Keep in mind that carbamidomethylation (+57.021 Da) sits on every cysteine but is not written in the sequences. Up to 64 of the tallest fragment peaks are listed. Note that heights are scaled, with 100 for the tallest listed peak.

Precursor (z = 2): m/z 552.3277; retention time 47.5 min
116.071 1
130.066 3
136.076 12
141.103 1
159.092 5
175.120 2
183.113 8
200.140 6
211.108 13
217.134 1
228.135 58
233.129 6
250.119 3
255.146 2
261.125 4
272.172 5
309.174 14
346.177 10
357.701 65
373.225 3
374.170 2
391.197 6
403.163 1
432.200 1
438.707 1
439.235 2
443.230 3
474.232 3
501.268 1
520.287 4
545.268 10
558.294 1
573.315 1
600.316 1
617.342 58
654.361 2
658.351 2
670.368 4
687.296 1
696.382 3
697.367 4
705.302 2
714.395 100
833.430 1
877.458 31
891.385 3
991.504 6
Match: LM(+15.99)LTAAVAAVK
Confidence: toss-up, 60%
Alternatives: none of these (toss-up, 40%)
Assignments:
  233.129 a2
  261.125 b2
  617.342 b6
Probably co-isolated: LNYPPFTPR (2+), giving y1 175.120, b2 228.135, y2 272.172, b3 391.197, y4 520.287, y6 714.395, y7 877.458, y8 991.504

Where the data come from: The sample was prepared from Danio rerio. The proteins underwent trypsin digestion. Acquisition details: instrument Q Exactive HF, fragmentation HCD.